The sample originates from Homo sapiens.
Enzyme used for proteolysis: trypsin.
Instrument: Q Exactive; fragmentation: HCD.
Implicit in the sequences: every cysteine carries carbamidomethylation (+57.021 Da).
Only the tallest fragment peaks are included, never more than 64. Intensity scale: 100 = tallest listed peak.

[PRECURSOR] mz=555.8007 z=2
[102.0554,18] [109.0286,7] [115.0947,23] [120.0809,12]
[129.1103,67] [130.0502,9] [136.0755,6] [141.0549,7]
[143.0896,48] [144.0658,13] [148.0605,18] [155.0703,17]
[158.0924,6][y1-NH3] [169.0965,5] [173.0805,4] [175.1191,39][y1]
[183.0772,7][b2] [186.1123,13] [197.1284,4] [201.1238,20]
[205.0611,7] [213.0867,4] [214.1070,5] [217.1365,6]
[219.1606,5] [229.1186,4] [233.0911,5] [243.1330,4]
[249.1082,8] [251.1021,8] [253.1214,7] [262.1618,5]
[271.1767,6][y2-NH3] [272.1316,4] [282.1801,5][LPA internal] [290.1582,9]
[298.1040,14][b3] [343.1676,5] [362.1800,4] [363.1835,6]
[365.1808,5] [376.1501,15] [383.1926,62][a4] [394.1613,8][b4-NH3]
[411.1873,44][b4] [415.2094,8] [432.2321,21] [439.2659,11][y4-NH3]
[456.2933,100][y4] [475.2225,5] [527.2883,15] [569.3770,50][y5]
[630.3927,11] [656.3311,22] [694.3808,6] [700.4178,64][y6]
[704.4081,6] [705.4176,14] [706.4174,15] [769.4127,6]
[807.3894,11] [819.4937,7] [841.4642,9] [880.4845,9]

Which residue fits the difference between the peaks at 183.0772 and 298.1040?
Gap 115.0268: aspartate (D), residue mass 115.0269.

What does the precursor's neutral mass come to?
Computed: 1109.587 Da. Method: (m/z − 1.00728) × 2.

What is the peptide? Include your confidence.
1. (-17.03)-QADIMLPALR - 99%

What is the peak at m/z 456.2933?
The annotation at m/z 456.2933 is y4, which stands for the last 4 residues (PALR), charge 1+.